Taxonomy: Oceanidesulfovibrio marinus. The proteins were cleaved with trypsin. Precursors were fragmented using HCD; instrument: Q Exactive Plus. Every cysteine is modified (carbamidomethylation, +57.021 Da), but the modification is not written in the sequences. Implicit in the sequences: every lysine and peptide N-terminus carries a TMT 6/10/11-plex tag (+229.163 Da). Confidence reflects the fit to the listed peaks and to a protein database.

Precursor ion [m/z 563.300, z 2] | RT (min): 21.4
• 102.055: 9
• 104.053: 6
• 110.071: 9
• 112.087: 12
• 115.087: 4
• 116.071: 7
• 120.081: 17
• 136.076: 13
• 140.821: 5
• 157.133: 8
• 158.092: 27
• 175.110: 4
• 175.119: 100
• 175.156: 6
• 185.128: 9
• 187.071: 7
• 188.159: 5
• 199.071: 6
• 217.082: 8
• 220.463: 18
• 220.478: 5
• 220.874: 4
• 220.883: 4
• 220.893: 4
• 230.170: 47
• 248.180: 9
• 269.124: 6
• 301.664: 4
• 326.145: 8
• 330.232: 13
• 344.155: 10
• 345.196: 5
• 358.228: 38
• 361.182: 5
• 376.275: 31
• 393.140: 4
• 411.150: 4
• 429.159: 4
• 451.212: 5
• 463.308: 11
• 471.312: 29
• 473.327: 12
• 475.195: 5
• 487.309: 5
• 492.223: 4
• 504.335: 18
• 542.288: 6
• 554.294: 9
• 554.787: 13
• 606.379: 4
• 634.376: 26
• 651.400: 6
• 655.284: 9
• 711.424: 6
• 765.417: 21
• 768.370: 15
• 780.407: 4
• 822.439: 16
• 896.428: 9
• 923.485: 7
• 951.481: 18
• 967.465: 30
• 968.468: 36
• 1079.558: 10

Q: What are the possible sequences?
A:
1. QLYMGER [99%]

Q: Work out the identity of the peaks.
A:
102.055  immonium E
104.053  immonium M
112.087  immonium R-NH3
136.076  immonium Y
158.092  y1-NH3
175.119  y1
187.071  int. GE
230.170  whole tag
330.232  a1
344.155  y3-NH3
358.228  b1
361.182  y3
471.312  b2
475.195  y4-NH3
492.223  y4
554.294  parent-H2O++
554.787  parent-NH3++
606.379  a3
634.376  b3
655.284  y5
765.417  b4
768.370  y6
822.439  b5
923.485  a6
951.481  b6

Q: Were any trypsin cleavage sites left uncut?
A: None.

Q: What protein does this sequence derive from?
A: Citrate synthase (E8L03_18340, A0ABX6NME2), residues 418 to 424 (not unique: other genes encoding it, 1).

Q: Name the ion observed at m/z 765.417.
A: m/z: 765.417 | Ion: b4 | Description: the first 4 residues (QLYM), charge 1+

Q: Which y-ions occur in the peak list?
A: y1, y3, y4, y5 and y6.